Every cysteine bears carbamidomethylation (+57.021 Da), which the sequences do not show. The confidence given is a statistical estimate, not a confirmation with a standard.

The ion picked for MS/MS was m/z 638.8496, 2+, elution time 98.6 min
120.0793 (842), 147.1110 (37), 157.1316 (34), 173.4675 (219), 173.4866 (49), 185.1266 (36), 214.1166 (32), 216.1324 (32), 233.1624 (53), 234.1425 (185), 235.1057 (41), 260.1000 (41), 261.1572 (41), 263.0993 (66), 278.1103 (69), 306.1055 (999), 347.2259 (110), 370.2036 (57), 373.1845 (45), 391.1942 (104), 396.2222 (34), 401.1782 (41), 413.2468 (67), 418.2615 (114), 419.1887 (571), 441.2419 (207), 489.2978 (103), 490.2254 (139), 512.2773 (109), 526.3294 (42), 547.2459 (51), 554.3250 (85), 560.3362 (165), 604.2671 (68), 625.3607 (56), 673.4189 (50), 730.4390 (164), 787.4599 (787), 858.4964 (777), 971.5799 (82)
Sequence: (carb)-DFLAGGIAAAISK
Reliability: fairly high
Mods: carbamylation on the N-terminus
Chemical formula: C57H93N15O18
Calculated mass: 1275.6823 Da
Backbone bonds with an ion: 11 of 12
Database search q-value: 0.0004
Interpreted peaks: 147.1110 is y1; 234.1425 is y2; 347.2259 is y3; 418.2615 is y4; 489.2978 is y5; 560.3362 is y6; 673.4189 is y7; 730.4390 is y8; 787.4599 is y9; 858.4964 is y10; 971.5799 is y11; 306.1055 is b2; 419.1887 is b3; 490.2254 is b4; 547.2459 is b5; 604.2671 is b6; 216.1324 is y2-H2O; 401.1782 is b3-H2O; 278.1103 is a2; 391.1942 is a3; 157.1316 is int LA-CO; 185.1266 is int LA; 214.1166 is int AAA; 233.1624 is int FL-CO; 261.1572 is int FL; 120.0793 is imm F

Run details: The sample material stems from Labeo rohita. The sample: material: intestine tissue; treatment: vehicle (PBS injection); time: 48 hours post infection. Digestion: trypsin. Acquisition details: instrument Orbitrap Fusion, fragmentation HCD.